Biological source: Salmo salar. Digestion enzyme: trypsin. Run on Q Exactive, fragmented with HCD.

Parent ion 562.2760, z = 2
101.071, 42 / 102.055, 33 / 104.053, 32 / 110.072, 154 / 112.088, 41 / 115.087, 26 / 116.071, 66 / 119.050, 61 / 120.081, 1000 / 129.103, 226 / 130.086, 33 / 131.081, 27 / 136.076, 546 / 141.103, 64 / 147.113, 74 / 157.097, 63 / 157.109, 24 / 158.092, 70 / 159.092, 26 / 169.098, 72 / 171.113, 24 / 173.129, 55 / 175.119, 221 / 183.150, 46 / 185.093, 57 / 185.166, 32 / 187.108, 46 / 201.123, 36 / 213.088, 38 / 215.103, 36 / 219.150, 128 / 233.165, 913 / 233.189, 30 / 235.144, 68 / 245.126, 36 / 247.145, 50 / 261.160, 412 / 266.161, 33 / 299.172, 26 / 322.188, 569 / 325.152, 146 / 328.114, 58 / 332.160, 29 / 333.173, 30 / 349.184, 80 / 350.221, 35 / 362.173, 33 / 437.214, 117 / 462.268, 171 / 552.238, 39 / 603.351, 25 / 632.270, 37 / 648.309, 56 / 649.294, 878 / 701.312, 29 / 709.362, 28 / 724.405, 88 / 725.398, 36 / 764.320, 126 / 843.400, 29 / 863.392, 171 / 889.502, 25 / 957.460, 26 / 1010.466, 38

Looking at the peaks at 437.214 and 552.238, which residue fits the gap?
The gap amounts to 115.024; the matching residue is aspartate (D) at residue mass 115.027.

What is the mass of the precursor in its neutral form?
By the relation M = (m/z − 1.00728) × 2, M is 1122.537 Da.

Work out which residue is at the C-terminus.
Arginine [R].

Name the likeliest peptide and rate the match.
LFVDPDN(+0.98)FR - 0.99

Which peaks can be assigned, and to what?
175.119 → y1
322.188 → y2
437.214 → y3
552.238 → y4
649.294 → y5
325.152 → y5^2
764.320 → y6
863.392 → y7
1010.466 → y8
261.160 → b2
157.109 → y1-H2O
158.092 → y1-NH3
632.270 → y5-NH3
233.165 → a2
185.093 → internal-DP-CO
187.108 → internal-VD-CO
213.088 → internal-DP
215.103 → internal-VD
219.150 → internal-FV-CO
247.145 → internal-FV
328.114 → internal-DPD
362.173 → internal-FVD
112.088 → Imm-R-NH3
120.081 → Imm-F

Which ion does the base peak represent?
That peak, m/z 120.081, is Imm-F: the immonium ion of phenylalanine.